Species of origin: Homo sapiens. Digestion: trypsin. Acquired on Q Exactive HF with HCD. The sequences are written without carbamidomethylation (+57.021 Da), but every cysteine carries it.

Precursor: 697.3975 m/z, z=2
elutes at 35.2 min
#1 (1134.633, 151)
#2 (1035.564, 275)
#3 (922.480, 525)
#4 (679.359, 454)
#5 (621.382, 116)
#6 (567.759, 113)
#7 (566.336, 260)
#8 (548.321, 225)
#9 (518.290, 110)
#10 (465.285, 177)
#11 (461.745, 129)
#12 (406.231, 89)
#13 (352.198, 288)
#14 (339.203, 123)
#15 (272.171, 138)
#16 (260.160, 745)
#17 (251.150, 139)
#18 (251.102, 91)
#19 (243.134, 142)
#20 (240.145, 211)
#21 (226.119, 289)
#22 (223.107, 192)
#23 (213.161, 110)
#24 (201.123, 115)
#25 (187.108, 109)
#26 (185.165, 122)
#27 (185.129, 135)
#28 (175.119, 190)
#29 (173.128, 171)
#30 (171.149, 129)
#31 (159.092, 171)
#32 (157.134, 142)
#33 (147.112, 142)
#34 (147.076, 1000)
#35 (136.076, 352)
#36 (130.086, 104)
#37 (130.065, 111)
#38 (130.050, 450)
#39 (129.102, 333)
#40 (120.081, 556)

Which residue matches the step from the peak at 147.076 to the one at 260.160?
Observed 113.084, residue mass 113.084, matched to leucine or isoleucine (L/I).

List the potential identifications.
TIHLTMPQLVLQ, very high, 99%

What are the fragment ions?
130.050 (y1-NH3), 147.076 (y1), 185.165 (LV-CO internal), 213.161 (LV internal), 226.119 (PQ internal), 243.134 (y2-NH3), 251.150 (IH internal), 260.160 (y2), 339.203 (PQL internal), 352.198 (b3), 461.745 (b8 2+), 465.285 (b4), 518.290 (b9 2+), 548.321 (b5-H2O), 679.359 (b6-H2O), 922.480 (b8), 1035.564 (b9), 1134.633 (b10)

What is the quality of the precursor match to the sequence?
The computed m/z is 697.3972; the error is therefore +0.4 ppm.

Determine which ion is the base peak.
That peak, m/z 147.076, is y1: the last residue (Q), charge 1+.

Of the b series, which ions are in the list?
b3, b4, b8, b9 and b10.